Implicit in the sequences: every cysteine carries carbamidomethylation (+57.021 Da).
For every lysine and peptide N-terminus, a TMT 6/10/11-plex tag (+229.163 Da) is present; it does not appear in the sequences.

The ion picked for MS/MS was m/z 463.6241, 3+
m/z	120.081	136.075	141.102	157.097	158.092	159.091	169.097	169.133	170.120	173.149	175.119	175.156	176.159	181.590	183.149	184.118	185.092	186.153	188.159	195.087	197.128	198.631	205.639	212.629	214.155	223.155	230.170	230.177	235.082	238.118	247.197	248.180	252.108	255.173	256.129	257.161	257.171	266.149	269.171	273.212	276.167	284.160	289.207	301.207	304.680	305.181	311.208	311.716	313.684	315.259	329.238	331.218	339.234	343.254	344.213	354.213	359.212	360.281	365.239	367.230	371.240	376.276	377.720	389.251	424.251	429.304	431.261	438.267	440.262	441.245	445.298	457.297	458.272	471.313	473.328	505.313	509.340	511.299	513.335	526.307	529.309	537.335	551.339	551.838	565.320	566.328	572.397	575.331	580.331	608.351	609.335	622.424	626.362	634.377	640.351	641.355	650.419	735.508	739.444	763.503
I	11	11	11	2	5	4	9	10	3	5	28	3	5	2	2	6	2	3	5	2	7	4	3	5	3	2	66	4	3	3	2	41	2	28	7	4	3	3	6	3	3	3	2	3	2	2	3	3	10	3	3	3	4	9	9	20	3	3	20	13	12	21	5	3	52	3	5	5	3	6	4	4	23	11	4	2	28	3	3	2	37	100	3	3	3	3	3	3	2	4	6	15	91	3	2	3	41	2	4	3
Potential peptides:
- HGLLLPASPVR 99%
PTMs: only the fixed ones; Formula: C61[13C]4H110N17[15N]O15; Calculated mass: 1387.8503 Da; Bonds covered: 9 of 10; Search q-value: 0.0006; Source protein: P2R1A-PPP2R2A-interacting phosphatase regulator 1 (Pabir1, Q6AYT4); Order not fixed by the main ion series: P9-V10
Ion assignments:
int PA-CO	141.102
int SP-CO	157.097
y1-NH3	158.092
int PA	169.097
int PV-CO	169.133
y1	175.119
b1(2+)	184.118
int SP	185.092
int PV	197.128
b2(2+)	212.629
cleaved tag	230.170
int PAS-H2O	238.118
int PAS	256.129
y2-NH3	257.161
int SPV-H2O	266.149
b3(2+)	269.171
int SPV	284.160
y6-H2O(2+)	304.680
y6(2+)	313.684
a1	339.234
y3-NH3	354.213
b1	367.230
y3	371.240
b2	424.251
y4-H2O	440.262
y4-NH3	441.245
b7-H2O(2+)	457.297
y4	458.272
a3	509.340
y5-H2O	511.299
y5	529.309
b3	537.335
y6-H2O	608.351
y6-NH3	609.335
a4	622.424
y6	626.362
b4	650.419
a5	735.508
y7	739.444
b5	763.503

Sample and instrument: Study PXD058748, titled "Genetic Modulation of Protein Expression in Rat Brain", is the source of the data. In terms of species, the sample is from Rattus norvegicus. Recorded for this sample: material: whole brain. Enzymatic digestion was performed using trypsin. The instrument in this experiment was Orbitrap Fusion; ions were fragmented by HCD.